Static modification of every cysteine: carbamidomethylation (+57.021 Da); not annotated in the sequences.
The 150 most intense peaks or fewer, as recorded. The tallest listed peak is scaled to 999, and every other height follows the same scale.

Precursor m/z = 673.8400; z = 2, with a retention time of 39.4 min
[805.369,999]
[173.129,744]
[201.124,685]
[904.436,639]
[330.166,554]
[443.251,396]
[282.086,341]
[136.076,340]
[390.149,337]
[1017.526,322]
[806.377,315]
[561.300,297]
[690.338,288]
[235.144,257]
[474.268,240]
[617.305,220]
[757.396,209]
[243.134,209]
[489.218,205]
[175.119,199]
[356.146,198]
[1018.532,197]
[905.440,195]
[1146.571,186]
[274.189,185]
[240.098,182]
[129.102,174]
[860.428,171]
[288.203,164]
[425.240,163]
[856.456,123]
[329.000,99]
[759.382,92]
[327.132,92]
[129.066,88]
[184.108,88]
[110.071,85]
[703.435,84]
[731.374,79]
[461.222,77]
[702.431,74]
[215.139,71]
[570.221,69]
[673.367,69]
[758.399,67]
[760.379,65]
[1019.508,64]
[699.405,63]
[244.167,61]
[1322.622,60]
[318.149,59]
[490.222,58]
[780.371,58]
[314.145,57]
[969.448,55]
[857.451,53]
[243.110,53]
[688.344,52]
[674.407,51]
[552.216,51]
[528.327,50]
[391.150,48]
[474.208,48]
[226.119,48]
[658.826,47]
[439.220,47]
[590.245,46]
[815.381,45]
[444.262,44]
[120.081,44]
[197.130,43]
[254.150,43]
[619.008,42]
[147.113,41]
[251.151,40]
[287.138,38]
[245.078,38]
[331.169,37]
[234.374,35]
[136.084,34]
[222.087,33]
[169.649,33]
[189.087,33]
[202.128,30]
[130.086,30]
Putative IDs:
1. SLELVDESGEIR, probability 90%
Modifications: none; Precursor error: -5.3 ppm; Share of listed intensity explained: 55%; Protein match: Replication protein A 70 kDa DNA-binding subunit (RPA1, P27694); Protein positions: 223-234; Taxon: Homo sapiens; Precursor neutral mass: 1345.665 Da
Peak assignments: y(1) 175.119; y(2) 288.203; y(4) 474.268; y(5) 561.300; y(6) 690.338; y(7) 805.369; y(8) 904.436; y(9) 1017.526; y(10) 1146.571; b(2) 201.124; b(3) 330.166; b(4) 443.251; b(4)-H2O 425.240; a(2) 173.129; int LE-CO 215.139; int LE 243.134; int DE 245.078; b(2) isotope 202.128; b(3) isotope 331.169; y(7) isotope 806.377; y(8) isotope 905.440; y(9) isotope 1018.532

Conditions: The sample derives from Homo sapiens. Fragmented by HCD.